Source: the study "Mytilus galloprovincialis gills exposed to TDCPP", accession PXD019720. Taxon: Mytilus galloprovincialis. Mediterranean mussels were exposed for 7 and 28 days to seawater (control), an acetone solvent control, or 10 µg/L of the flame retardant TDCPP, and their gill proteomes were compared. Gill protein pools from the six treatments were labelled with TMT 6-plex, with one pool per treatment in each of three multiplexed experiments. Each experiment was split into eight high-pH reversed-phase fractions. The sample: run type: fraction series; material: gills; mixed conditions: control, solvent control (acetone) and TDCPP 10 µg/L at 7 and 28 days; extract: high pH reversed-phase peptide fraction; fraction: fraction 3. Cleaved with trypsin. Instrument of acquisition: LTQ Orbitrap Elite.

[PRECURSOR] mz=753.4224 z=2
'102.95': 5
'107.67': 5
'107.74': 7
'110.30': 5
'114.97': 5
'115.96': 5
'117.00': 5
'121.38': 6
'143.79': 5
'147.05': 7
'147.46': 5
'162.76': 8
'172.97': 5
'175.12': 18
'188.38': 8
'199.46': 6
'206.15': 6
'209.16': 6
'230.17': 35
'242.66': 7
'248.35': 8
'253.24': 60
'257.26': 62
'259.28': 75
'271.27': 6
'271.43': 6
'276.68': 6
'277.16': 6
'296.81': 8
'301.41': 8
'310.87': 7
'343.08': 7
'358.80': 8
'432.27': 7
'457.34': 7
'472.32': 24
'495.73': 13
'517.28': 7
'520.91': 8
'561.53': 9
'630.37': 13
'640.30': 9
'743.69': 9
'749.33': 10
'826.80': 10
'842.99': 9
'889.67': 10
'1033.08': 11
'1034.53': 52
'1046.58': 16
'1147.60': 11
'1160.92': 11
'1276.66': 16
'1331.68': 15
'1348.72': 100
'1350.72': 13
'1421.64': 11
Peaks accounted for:
m/z 175.12: y1 +R
m/z 472.32: y4 +IIA
m/z 1046.58: y10
m/z 517.28: b3 +(+229.16)-TEG
m/z 630.37: b4 +I
m/z 1034.53: b8
m/z 1147.60: b9 +I
m/z 432.27: a2
m/z 230.17: tag ion
First choice: (+229.16)-TEGISTTDIIAR (99%)
Theoretical neutral mass: 1504.8300 Da
Bond coverage: 6 of 11
Protein: choline-phosphate cytidylyltransferase (MGAL_10B026446, A0A8B6HI88)
Residues: 194-205
Organism: Mytilus galloprovincialis
Stretches of unproven order: T1-E2, S5-D8, I10-A11